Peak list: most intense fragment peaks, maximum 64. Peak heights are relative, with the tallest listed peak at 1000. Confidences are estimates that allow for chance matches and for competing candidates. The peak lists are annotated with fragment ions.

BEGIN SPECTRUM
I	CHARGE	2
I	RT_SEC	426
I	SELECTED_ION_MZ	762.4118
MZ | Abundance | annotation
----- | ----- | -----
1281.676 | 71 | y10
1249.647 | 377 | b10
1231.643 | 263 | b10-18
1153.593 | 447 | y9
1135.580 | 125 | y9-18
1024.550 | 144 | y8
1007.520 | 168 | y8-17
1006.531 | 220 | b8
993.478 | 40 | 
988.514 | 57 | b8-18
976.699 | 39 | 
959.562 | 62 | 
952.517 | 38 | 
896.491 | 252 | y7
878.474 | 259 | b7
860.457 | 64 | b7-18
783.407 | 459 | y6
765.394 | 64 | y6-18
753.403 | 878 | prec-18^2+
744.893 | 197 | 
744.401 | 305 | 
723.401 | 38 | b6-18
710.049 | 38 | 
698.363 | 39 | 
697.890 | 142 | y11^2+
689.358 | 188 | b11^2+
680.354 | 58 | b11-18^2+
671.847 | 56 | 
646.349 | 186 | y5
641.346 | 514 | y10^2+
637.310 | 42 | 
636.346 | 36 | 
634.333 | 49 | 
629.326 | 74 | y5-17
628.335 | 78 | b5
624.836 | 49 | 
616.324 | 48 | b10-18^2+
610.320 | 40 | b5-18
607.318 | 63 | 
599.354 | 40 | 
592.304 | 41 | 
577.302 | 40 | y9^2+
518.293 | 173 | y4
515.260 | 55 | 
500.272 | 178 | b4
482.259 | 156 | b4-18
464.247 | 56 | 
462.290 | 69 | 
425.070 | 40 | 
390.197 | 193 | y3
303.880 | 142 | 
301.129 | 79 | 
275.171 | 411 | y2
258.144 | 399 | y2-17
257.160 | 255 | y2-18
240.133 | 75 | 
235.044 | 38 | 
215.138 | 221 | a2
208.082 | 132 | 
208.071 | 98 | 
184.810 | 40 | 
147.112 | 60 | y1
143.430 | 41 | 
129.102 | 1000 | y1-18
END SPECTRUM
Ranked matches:
* ELKEQLHQKDQK (prob. 99%)
Calculated monoisotopic mass: 1522.8104 Da
Error: -0.9 ppm
Explained intensity: 81%
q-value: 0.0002
Species: Homo sapiens
Observed mass: 1522.809 Da
Order taken from the database: none

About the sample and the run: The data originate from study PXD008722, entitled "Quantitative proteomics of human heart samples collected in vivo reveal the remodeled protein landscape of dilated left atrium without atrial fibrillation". The origin of the sample is Homo sapiens. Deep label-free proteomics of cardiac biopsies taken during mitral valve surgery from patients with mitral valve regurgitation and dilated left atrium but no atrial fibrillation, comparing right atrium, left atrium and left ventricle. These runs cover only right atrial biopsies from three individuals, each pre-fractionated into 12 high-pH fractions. The sample: material: right atrium biopsy; clinical group: mitral valve regurgitation; fraction: 12. Digestion protease: trypsin. Instrument used: Q Exactive. Fragmentation used: HCD.